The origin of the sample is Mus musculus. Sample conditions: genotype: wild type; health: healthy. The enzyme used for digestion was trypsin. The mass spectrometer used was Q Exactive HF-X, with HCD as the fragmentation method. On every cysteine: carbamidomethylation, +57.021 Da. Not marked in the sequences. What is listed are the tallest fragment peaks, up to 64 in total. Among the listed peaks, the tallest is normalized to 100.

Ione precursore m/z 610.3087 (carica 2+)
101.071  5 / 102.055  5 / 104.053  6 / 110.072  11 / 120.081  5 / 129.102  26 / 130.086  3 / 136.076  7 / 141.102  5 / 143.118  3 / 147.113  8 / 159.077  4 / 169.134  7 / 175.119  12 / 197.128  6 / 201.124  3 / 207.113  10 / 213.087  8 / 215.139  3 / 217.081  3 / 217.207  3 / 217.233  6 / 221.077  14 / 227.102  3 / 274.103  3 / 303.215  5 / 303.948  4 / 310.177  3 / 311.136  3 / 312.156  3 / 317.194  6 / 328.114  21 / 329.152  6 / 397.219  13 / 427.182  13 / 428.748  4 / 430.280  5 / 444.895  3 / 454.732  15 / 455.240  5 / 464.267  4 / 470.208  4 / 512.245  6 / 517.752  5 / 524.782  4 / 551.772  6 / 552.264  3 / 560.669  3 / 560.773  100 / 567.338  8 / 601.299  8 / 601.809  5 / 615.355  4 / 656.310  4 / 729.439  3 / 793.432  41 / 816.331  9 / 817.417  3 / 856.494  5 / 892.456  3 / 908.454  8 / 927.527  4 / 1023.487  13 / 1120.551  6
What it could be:
- VPDDPEHLAAR (confident)
Calculated monoisotopic mass: 1218.5993 Da; Mass error: +2.9 ppm; Intensity explained: 60%; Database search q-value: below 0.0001; Source protein: Lambda-crystallin homolog (Cryl1, Q99KP3); Position in protein: 288-298; Measured neutral mass: 1218.603 Da; Order taken from the database: P5-E6
Fragment annotation: immonium E at 102.055, immonium H at 110.072, a2 at 169.134, y1 at 175.119, b2 at 197.128, internal-PD at 213.087, internal-PE at 227.102, b3 at 312.156, y3 at 317.194, internal-PDD at 328.114, y7(2+) at 397.219, b4 at 427.182, y4 at 430.280, y8(2+) at 454.732, y9(2+) at 512.245, y10-H2O(2+) at 551.772, y10-NH3(2+) at 552.264, y10(2+) at 560.773, y5 at 567.338, parent-H2O(2+) at 601.299, y7 at 793.432, y8 at 908.454, y9 at 1023.487